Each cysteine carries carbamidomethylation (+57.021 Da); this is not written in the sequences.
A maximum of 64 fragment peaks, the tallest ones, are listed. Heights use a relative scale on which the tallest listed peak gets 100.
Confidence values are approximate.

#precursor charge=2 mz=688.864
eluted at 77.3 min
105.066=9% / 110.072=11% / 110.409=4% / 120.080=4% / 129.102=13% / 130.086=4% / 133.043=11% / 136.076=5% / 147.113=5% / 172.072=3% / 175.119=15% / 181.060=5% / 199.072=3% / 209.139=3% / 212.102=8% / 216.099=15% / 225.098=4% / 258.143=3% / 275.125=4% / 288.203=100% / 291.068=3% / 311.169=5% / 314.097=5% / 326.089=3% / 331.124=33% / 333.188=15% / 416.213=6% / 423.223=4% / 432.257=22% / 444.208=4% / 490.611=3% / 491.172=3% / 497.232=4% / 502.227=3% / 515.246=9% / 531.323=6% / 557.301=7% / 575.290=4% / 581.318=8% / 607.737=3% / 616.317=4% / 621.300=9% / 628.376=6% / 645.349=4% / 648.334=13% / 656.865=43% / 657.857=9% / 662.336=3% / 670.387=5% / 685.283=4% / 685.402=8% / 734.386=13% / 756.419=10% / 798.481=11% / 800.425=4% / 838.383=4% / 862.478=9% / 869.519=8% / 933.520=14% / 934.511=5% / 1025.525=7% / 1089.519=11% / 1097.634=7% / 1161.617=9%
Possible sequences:
1. SQDLAKIM[+15.9949]ADIR, 99%
Chemical formula: C57H101N17O20S | Calculated monoisotopic mass: 1375.7130 Da | Bonds covered: 9 of 11 | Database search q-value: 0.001 | Protein match: Keratin, type I cytoskeletal 18 (KRT18, P05783) | Species: Homo sapiens
Fragment ions:
ion	m/z
y1	175.12
b2-17	199.07
b2	216.10
y2	288.20
b3-17	314.10
b3	331.12
a4	416.21
y7-17^2	423.22
b4	444.21
b5-18	497.23
b5	515.25
y5-64	557.30
y10^2	581.32
y5	621.30
y11^2	645.35
precursor-64^2	656.87
y6-64	670.39
y6	734.39
b7	756.42
y7-64	798.48
y7	862.48
y8-64	869.52
y8	933.52
b10-64	1025.53
b10	1089.52
y10-64	1097.63
y10	1161.62

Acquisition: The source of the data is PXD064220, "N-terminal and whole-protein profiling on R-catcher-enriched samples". Sample species: Homo sapiens. Sample details: material: cell line lysate, R-catcher-enriched proteins; treatment: R-catcher pull-down (N-terminal arginylation binder); extract: whole-protein tryptic digest, high-pH RPLC fractionated; fraction: high-pH fraction 08. Digestion of the proteins employed trypsin. Spectra from Q Exactive, fragmentation method HCD.